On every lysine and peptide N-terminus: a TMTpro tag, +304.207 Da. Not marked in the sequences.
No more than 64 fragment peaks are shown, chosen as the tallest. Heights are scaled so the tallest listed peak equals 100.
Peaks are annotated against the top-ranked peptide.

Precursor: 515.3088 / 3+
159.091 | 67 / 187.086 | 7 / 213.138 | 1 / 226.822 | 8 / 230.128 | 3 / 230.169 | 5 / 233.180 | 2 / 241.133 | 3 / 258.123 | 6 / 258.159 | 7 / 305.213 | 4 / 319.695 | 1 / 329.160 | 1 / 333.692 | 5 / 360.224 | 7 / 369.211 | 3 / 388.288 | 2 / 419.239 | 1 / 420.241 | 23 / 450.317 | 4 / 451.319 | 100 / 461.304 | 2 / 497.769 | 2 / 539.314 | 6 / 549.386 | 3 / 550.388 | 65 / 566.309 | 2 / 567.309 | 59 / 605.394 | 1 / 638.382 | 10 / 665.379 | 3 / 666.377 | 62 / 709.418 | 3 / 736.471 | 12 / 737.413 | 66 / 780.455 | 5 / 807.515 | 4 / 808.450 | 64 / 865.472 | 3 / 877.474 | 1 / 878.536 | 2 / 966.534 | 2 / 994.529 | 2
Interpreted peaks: 451.319 = y1+ | 550.388 = y2+ | 736.471 = y3+ | 878.536 = y5+ | 420.241 = b1+ | 567.309 = b2+ | 666.377 = b3+ | 737.413 = b4+ | 808.450 = b5+ | 994.529 = b6+ | 360.224 = y3-NH3++ | 539.314 = a2+ | 638.382 = a3+ | 709.418 = a4+ | 780.455 = a5+ | 966.534 = a6+ | 230.128 = int(AW-CO) | 258.123 = int(AW) | 329.160 = int(AAW) | 159.091 = Imm-W | 305.213 = tag ion
Plausible peptides: {"DFVAAWVK": "99%"}
Error: -0.6 ppm; Explained intensity: 89%; Cleavages seen: 7 of 7; Order not shown by the fragments: none

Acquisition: Peptides were generated by digestion with trypsin. Instrument | Orbitrap Fusion Lumos.